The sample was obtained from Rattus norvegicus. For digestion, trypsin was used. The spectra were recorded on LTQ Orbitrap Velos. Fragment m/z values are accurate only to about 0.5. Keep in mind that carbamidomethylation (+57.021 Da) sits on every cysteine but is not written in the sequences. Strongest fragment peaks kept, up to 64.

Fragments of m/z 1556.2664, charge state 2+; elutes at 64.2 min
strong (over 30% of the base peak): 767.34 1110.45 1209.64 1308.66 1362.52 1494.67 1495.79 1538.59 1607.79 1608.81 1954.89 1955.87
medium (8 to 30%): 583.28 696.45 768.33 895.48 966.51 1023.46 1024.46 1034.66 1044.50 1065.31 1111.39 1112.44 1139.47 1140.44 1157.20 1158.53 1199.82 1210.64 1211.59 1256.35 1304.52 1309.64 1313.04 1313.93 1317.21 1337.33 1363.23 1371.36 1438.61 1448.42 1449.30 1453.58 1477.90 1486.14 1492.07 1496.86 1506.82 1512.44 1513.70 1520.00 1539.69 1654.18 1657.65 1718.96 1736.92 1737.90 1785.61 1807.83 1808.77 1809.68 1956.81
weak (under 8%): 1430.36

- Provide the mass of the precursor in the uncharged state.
  A neutral mass of 3110.518 Da follows from (m/z − 1.00728) × 2.

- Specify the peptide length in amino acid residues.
  Its length is 30 residues.

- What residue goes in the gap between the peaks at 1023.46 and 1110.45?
  Peak-to-peak difference 86.99; matches serine (S), residue mass 87.03.

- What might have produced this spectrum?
  ESGDVLLSGADIFAELGEVVSGAKPAYCEK (confidence 0.99)

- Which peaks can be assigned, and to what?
  b6-H2O at 583.28; b7-H2O at 696.45; y6 at 767.34; y6 iso1 at 768.33; y7 at 895.48; y8 at 966.51; y9 at 1023.46; y19++ at 1034.66; b11 at 1044.50; y10 at 1110.45; y10 iso1 at 1111.39; b12-H2O at 1139.47; b12-H2O iso1 at 1140.44; y23++ at 1199.82; y11 at 1209.64; y11 iso1 at 1210.64; y24++ at 1256.35; b13 at 1304.52; y12 at 1308.66; y12 iso1 at 1309.64; y26++ at 1362.52; y28++ at 1448.42; y14 at 1494.67; y14 iso1 at 1495.79; y15 at 1607.79; y15 iso1 at 1608.81; y16 at 1736.92; y17 at 1807.83; y17 iso1 at 1808.77; y18 at 1954.89; y18 iso1 at 1955.87

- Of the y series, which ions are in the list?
  y6, y7, y8, y9, y10, y11, y12, y14, y15, y16, y17, y18, y19, y23, y24, y26 and y28.